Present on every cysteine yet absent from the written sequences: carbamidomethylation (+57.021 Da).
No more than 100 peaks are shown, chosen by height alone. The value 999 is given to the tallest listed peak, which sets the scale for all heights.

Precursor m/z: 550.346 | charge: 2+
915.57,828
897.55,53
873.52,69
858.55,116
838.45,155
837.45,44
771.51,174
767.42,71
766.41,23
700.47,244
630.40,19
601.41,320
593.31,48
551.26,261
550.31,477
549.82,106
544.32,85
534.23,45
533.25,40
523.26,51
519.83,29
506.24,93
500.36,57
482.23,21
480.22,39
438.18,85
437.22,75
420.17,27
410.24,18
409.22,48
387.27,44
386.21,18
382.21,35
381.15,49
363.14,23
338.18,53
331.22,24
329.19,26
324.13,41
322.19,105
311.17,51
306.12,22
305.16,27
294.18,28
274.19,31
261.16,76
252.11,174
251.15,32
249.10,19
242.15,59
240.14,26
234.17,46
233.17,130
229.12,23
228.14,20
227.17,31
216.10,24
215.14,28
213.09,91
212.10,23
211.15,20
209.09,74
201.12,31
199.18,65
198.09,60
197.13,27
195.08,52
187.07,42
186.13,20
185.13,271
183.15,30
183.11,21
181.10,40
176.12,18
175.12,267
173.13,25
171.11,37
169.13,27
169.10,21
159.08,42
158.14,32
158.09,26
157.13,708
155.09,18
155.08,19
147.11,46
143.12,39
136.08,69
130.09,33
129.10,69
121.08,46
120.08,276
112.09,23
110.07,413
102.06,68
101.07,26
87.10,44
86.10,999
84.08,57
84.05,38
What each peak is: 175.12 y1; 274.19 y2; 387.27 y3; 500.36 y4; 601.41 y5; 700.47 y6; 771.51 y7; 858.55 y8; 915.57 y9; 185.13 b2; 242.15 b3; 329.19 b4; 158.09 y1-NH3; 897.55 y9-H2O; 311.17 b4-H2O; 382.21 b5-H2O; 157.13 a2; 143.12 internal LG-CO; 159.08 internal SA; 171.11 internal LG; 173.13 internal VT-CO; 183.11 internal VT-H2O; 197.13 internal TL-H2O; 198.09 internal GSA-H2O; 199.18 internal LL-CO; 201.12 internal VT; 215.14 internal TL; 216.10 internal GSA; 227.17 internal LL; 86.10 L/I immonium; 112.09 R-NH3 immonium; 87.10 L/I immonium 13C; 158.14 a2 13C; 176.12 y1 13C; 186.13 b2 13C
Ranked matches:
1. ALGSAVTLLVR	99%
Theoretical neutral mass: 1098.6761 Da
Bonds covered: 9 of 10
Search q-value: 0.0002
From protein: Dihydrolipoyl dehydrogenase (lpd2, A0ABY3Z5H4)
Organism: Streptomyces rimosus
Neutral mass: 1098.677 Da
Order not shown by the fragments: A1-L2

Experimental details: organism=Streptomyces rimosus subsp. rimosus. Glass-bead lysis in ammonium bicarbonate, trifluoroethanol, DTT/iodoacetamide, trypsin digestion, SepPak cleanup; nanoLC C18 67 min gradient on Q Exactive Plus, data-dependent top 10 HCD; MaxQuant label-free quantification. Sample conditions: material: cells. Protease used: trypsin. Where isotope peaks gave a fragment's charge, it was converted to its singly charged m/z.